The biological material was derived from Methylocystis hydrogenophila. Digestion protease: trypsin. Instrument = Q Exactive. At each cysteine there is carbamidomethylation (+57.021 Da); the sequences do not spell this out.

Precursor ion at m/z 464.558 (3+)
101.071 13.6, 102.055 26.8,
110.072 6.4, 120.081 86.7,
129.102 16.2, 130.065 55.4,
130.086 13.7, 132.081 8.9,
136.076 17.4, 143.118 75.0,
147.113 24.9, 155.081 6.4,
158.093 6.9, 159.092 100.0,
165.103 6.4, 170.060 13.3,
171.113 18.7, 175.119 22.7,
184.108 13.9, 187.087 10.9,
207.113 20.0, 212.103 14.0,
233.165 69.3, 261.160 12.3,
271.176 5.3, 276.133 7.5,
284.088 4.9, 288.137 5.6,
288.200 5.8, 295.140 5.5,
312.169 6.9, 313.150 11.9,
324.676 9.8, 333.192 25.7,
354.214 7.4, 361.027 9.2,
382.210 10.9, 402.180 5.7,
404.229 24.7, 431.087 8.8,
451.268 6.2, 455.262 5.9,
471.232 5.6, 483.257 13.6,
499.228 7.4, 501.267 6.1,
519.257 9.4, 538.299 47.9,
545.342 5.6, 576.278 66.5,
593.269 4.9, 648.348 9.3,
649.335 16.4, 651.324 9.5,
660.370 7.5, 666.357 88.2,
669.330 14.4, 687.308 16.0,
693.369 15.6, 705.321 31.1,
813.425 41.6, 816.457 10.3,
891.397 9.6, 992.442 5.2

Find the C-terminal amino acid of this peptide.
Residue: lysine (K).

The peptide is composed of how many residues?
Peptide length = 13 residues.

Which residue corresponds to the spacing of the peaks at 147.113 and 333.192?
The observed gap, 186.079, agrees with the residue mass of tryptophan (W), 186.079.

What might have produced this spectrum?
GLGTATWEGDAWK (99%)

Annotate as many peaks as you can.
147.113: y1
333.192: y2
404.229: y3
519.257: y4
576.278: y5
705.321: y6
891.397: y7
992.442: y8
171.113: b2
501.267: b6
129.102: y1-H2O
130.086: y1-NH3
687.308: y6-H2O
382.210: b5-H2O
483.257: b6-H2O
669.330: b7-H2O
143.118: a2
102.055: immonium E
159.092: immonium W

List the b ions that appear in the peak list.
b2 and b6.